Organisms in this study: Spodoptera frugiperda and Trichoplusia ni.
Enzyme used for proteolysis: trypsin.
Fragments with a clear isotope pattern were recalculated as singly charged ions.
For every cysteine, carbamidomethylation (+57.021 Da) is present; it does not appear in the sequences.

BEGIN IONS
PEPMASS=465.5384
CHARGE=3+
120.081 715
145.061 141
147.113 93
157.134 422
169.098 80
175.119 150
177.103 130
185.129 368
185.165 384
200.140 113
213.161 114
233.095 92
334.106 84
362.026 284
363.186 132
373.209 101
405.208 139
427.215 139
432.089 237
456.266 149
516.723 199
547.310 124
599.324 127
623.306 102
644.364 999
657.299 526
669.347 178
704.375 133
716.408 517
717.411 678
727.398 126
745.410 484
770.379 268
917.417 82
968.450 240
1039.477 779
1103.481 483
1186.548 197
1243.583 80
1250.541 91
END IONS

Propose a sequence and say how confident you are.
{"SGFADM[+15.9949]LHDTER": "high"}

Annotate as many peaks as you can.
F immonium (120.08), b2 (145.06), y1 (175.12), internal-ADM[+15.9949] (334.11), y3 (405.21), y8^2 (516.72), y5 (657.30), y6 (770.38), y7 (917.42), y8-CH4SO (968.45), y9-CH4SO (1039.48), y9 (1103.48), y10-CH4SO (1186.55), y10 (1250.54)

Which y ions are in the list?
y1, y3, y5, y6, y7, y8, y9 and y10.

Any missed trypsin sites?
Count: 0.